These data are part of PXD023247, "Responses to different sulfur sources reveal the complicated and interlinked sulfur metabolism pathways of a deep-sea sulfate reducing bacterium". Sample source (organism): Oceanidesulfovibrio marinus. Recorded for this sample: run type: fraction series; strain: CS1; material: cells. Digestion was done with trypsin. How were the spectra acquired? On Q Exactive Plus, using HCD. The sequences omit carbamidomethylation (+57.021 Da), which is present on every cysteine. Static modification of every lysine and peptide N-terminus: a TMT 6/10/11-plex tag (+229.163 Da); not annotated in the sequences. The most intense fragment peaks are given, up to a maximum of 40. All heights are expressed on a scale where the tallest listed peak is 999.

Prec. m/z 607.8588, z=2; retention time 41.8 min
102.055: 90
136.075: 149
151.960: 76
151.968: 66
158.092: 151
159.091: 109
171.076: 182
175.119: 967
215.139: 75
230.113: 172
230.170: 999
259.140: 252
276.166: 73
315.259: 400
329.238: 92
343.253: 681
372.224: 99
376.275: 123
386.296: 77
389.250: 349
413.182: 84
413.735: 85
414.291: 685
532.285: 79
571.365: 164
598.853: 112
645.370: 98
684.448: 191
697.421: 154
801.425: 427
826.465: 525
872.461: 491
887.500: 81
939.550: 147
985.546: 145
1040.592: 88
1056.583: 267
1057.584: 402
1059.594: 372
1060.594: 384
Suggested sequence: IAPWELTR - very high, 99%
PTMs: only the fixed ones | Intensity explained: 69% | Bond coverage: 6 of 7 | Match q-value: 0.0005 | From protein: Type I-E CRISPR-associated protein Cse1/CasA (casA, A0ABX6NCD6) | Location: 23-30
Ion assignments: {"102.055": "imm(E)", "158.092": "y1-NH3", "159.091": "imm(W)", "175.119": "y1", "215.139": "internal LT", "230.170": "intact tag", "259.140": "y2-NH3", "276.166": "y2", "315.259": "a1", "343.253": "b1", "372.224": "y3-NH3", "386.296": "a2", "389.250": "y3", "413.182": "internal PWE", "414.291": "b2", "598.853": "precursor-H2O^2+", "697.421": "b4", "801.425": "y6", "826.465": "b5", "872.461": "y7", "939.550": "b6", "1040.592": "b7"}